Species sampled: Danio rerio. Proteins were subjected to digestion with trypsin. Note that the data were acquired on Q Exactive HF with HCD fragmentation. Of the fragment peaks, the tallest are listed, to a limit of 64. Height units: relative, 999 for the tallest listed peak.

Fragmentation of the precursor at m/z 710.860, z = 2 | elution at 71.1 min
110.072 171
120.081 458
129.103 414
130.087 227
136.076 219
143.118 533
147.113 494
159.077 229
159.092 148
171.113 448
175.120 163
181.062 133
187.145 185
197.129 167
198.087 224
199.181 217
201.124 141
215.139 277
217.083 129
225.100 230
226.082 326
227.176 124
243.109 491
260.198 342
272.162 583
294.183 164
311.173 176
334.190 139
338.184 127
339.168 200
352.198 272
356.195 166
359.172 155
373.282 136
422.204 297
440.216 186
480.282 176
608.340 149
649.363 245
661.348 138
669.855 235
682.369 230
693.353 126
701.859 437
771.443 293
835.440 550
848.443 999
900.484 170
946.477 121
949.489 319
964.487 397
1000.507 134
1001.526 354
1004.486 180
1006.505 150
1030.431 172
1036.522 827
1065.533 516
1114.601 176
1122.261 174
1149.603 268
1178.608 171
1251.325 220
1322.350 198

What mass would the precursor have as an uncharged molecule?
By the relation M = (m/z − 1.00728) × 2, M is 1419.705 Da.

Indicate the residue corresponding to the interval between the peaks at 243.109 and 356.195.
The match is leucine or isoleucine (L/I): gap 113.086, residue mass 113.084.

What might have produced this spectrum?
QNLTEWM[+15.9949]EILK (secure, 99%)

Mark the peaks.
129.103 y1-H2O, 130.087 y1-NH3, 147.113 y1, 159.092 Imm-W, 225.100 b2-H2O, 226.082 b2-NH3, 243.109 b2, 260.198 y2, 338.184 b3-H2O, 339.168 b3-NH3, 356.195 b3, 373.282 y3, 440.216 b4-NH3, 649.363 y5, 701.859 p-H2O²⁺, 771.443 y6-CH4SO, 835.440 y6, 900.484 y7-CH4SO, 946.477 y7-H2O, 964.487 y7, 1030.431 b8-H2O, 1065.533 y8, 1178.608 y9

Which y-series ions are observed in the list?
y1, y2, y3, y5, y6, y7, y8 and y9.

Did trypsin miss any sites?
None present.